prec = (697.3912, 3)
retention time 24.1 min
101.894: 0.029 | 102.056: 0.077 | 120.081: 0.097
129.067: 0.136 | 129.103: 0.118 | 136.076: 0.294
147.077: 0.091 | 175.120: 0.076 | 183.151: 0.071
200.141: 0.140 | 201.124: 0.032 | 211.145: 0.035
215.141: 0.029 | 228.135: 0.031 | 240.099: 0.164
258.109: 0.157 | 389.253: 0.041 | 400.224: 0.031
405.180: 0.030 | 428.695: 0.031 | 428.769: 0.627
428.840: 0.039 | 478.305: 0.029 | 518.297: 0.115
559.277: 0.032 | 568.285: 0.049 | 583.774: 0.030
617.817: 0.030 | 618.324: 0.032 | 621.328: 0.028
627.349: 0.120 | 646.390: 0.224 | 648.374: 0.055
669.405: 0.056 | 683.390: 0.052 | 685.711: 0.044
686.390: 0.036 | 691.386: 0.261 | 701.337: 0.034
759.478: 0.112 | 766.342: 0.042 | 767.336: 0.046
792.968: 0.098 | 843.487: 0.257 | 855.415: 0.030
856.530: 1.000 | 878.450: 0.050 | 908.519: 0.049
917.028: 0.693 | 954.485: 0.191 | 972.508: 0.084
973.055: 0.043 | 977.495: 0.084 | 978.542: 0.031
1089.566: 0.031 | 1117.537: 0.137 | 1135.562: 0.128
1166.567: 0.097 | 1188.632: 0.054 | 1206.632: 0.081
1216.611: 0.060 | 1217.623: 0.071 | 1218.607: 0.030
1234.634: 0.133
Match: EQFTGRPGVYVPLKETIR
Certainty: 99%
Alternative assignments: nothing close
Mods: none
Calculated monoisotopic mass: 2089.1320 Da
Share of listed intensity explained: 77%
Bond coverage: 11 of 17
Protein match: ATP synthase subunit beta (atpD, A0A1M6HP77)
Position in protein: 411-428
Neutral mass: 2089.152 Da
Interpreted peaks: {"175.120": "y1", "389.253": "y3", "518.297": "y4", "646.390": "y5", "759.478": "y6", "856.530": "y7", "428.769": "y7(2+)", "478.305": "y8(2+)", "792.968": "y14(2+)", "843.487": "y15(2+)", "917.028": "y16(2+)", "258.109": "b2", "405.180": "b3", "972.508": "b9", "1135.562": "b10", "568.285": "b10(2+)", "1234.634": "b11", "617.817": "b11(2+)", "908.519": "y16-NH3(2+)", "240.099": "b2-H2O", "701.337": "b6-H2O", "855.415": "b8-H2O", "954.485": "b9-H2O", "1117.537": "b10-H2O", "559.277": "b10-H2O(2+)", "1216.611": "b11-H2O", "102.056": "a1", "1206.632": "a11", "691.386": "parent-H2O(3+)", "183.151": "int PL-CO", "211.145": "int PL", "215.141": "int TI", "120.081": "imm. F", "136.076": "imm. Y", "1217.623": "b11-H2O M+1"}

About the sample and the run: Sample species: Desulfofundulus sp. TPOSR. The study asks which enzymes a newly isolated thermophilic sulfate reducer uses to oxidise methanol, since its methyl transferase operon is incomplete. Cells were grown with sulfate and methanol, ethanol or lactate as electron donor, in medium with or without cobalt and vitamin B12, and whole-cell proteomes were compared by label-free quantification. Recorded for this sample: strain: TPOSR (DSM 110707); genome: GCF_011393055.1; material: cells; treatment: methanol (20 mM) as electron donor; time: mid-exponential phase. Peptides were generated by digestion with trypsin. Which instrument and fragmentation? Orbitrap Exploris 480 and HCD.